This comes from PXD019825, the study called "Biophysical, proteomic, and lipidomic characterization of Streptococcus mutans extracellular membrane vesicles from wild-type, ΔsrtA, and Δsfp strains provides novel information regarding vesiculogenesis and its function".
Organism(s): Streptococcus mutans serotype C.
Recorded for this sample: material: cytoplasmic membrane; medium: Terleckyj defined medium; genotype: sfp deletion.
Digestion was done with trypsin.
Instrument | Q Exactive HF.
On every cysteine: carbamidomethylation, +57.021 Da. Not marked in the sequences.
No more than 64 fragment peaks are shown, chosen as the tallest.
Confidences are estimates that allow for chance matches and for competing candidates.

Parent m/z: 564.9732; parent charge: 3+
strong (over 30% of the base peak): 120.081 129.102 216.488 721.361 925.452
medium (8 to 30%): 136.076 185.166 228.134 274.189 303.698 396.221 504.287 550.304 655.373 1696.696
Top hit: GEKVQLIGFGNFEVR
Match confidence: strong
Other candidates: -
Mods: none
Molecular formula: C77H121N21O22
Calculated mass: 1691.8995 Da
Observed mass: 1691.898 Da
Stretches of unproven order: G1-L6, G8-F9, G10-N11, F12-E13, V14-R15
Annotated peaks: 120.081: imm. F, 228.134: int(VQ), 274.189: y(2), 396.221: b(4)-H2O, 550.304: y(4), 655.373: b(6), 721.361: y(6), 925.452: y(8)